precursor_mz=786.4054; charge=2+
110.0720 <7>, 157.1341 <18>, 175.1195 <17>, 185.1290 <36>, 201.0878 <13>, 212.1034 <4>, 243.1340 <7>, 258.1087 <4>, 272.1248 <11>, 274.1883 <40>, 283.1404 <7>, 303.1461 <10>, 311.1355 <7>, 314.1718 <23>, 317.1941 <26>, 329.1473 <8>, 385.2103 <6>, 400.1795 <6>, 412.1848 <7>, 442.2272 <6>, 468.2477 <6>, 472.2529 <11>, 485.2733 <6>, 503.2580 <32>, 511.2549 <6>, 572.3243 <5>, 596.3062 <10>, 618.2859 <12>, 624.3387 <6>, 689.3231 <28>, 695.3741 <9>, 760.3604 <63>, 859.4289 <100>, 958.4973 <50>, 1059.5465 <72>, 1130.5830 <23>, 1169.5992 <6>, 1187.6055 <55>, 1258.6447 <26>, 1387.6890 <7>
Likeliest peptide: LAEAGATVVAADADAAR - almost certain, 99%
Elemental formula: C65H110N20O25
Theoretical neutral mass: 1570.7951 Da
Error: +0.7 ppm
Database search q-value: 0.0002
Protein: Short-chain type dehydrogenase/reductase (SRIMR7_34710, A0ABY3ZAJ3)
Location: 33-49
Assigned peaks:
110.0720 <7> <n/a>, 157.1341 <18> <a2>, 175.1195 <17> <y1>, 185.1290 <36> <b2>, 201.0878 <13> <AE internal>, 212.1034 <4> <n/a>, 243.1340 <7> <n/a>, 258.1087 <4> <EAG internal>, 272.1248 <11> <AEA internal>, 274.1883 <40> <n/a>, 283.1404 <7> <n/a>, 303.1461 <10> <n/a>, 311.1355 <7> <n/a>, 314.1718 <23> <b3>, 317.1941 <26> <y3>, 329.1473 <8> <AEAG internal>, 385.2103 <6> <b4>, 400.1795 <6> <n/a>, 412.1848 <7> <n/a>, 442.2272 <6> <b5>, 468.2477 <6> <n/a>, 472.2529 <11> <n/a>, 485.2733 <6> <n/a>, 503.2580 <32> <y5>, 511.2549 <6> <n/a>, 572.3243 <5> <n/a>, 596.3062 <10> <b7-H2O>, 618.2859 <12> <y6>, 624.3387 <6> <n/a>, 689.3231 <28> <y7>, 695.3741 <9> <b8-H2O>, 760.3604 <63> <y8>, 859.4289 <100> <y9>, 958.4973 <50> <y10>, 1059.5465 <72> <y11>, 1130.5830 <23> <y12>, 1169.5992 <6> <y13-H2O>, 1187.6055 <55> <y13>, 1258.6447 <26> <y14>, 1387.6890 <7> <y15>

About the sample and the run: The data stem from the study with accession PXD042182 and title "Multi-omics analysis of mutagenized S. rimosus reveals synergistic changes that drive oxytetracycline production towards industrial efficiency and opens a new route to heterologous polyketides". The sample was obtained from Streptomyces rimosus subsp. rimosus. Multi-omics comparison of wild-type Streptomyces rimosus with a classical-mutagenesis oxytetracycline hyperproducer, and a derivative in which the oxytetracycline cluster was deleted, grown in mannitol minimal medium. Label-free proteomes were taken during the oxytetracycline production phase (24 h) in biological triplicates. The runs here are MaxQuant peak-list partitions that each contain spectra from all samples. Experimental condition: material: cells. The proteins were cleaved with trypsin. Analysis was carried out on Q Exactive HF. The software merged each recognised isotope cluster into one peak at charge 1.